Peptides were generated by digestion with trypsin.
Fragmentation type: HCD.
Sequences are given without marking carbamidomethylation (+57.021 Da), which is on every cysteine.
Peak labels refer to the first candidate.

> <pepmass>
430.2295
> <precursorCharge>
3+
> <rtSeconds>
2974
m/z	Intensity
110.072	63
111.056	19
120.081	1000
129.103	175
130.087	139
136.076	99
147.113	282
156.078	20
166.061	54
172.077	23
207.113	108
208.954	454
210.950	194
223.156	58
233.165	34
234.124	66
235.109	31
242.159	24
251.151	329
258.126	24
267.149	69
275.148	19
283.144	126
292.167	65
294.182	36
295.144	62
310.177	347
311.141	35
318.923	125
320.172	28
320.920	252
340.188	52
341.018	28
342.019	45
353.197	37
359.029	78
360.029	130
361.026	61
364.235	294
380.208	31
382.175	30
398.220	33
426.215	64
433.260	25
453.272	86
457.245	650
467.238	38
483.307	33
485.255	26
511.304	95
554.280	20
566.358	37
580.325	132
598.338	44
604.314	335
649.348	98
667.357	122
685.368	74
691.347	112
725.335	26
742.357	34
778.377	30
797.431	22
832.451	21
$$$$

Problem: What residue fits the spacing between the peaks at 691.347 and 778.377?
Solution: Observed 87.030, residue mass 87.032, matched to serine (S).

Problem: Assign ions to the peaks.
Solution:
110.072 imm. H
120.081 imm. F
129.103 y1-H2O
130.087 y1-NH3
136.076 imm. Y
147.113 y1
207.113 int. FS-CO
223.156 a2
235.109 int. FS
251.151 b2
267.149 int. FF-CO
283.144 int. FY-CO
292.167 y2-H2O
295.144 int. FF
310.177 y2
311.141 int. FY
364.235 b3
382.175 int. SFF
398.220 int. HIF
457.245 y3
483.307 a4
485.255 int. HIFS
511.304 b4
580.325 b5-H2O
598.338 b5
604.314 y4
667.357 b6-H2O
685.368 b6
691.347 y5
778.377 y6

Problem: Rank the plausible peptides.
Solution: IHIFSSFFYK (prob. 99%)

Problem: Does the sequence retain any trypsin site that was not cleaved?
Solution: None present.

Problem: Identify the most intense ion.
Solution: mz=120.081; ion=imm. F; description=the immonium ion of phenylalanine